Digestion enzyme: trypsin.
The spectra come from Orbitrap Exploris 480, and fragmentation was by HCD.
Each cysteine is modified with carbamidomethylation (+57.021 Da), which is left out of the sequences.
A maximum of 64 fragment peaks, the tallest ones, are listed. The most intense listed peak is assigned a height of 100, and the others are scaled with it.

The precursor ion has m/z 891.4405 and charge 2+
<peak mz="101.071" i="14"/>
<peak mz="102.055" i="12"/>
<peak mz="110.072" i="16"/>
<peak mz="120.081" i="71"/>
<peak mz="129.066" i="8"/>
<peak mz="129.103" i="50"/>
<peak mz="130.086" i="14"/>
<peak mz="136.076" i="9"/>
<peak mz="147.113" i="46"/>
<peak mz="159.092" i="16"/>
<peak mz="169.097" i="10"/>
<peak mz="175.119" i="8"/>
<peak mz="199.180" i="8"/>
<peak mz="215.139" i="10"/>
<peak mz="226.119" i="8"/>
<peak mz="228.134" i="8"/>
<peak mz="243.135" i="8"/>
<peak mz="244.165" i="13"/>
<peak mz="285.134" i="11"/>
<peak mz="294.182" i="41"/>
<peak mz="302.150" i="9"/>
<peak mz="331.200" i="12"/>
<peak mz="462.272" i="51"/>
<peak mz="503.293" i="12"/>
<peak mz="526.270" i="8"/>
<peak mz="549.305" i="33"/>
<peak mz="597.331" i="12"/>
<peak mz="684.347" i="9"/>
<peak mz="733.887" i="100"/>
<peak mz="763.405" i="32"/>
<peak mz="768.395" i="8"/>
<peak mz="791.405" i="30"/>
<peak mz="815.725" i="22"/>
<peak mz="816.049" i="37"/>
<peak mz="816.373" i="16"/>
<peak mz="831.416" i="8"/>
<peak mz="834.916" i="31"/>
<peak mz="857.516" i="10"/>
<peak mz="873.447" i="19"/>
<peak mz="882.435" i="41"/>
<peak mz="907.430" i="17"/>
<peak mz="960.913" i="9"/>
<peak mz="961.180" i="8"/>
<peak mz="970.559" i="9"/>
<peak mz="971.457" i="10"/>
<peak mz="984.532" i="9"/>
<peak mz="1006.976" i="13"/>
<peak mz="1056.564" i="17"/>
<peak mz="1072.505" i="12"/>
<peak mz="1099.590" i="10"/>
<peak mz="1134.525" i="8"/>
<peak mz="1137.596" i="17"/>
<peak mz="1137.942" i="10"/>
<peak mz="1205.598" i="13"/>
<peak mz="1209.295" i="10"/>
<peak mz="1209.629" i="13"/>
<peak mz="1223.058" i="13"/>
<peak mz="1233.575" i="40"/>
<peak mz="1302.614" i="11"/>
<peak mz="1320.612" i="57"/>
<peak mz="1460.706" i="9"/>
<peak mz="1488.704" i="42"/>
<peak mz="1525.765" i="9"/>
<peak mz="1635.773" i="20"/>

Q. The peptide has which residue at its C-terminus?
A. K (lysine).

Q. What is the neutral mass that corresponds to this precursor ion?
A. Computed: 1780.866 Da. Method: (m/z − 1.00728) × 2.

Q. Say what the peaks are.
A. 102.055 is imm E, 120.081 is imm F, 129.103 is y1-H2O, 130.086 is y1-NH3, 147.113 is y1, 169.097 is internal PA, 294.182 is y2, 462.272 is y4, 549.305 is y5, 733.887 is y13^2, 791.405 is y14^2, 834.916 is y15^2, 882.435 is precursor-H2O^2, 1233.575 is b11, 1320.612 is b12, 1460.706 is a14, 1488.704 is b14, 1635.773 is b15

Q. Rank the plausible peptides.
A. (ac)-ASDGSEEFRLVSPAFK
Estimated probability: 99%

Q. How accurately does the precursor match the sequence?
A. +1.8 ppm, based on a calculated m/z of 891.4389.

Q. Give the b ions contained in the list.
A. b11, b12, b14 and b15.

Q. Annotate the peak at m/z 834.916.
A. mz=834.916; ion=y15^2; description=the last 15 residues (SDGSEEFRLVSPAFK), charge 2+

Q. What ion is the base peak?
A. Identity of m/z 733.887: y13^2 - the last 13 residues (GSEEFRLVSPAFK), charge 2+.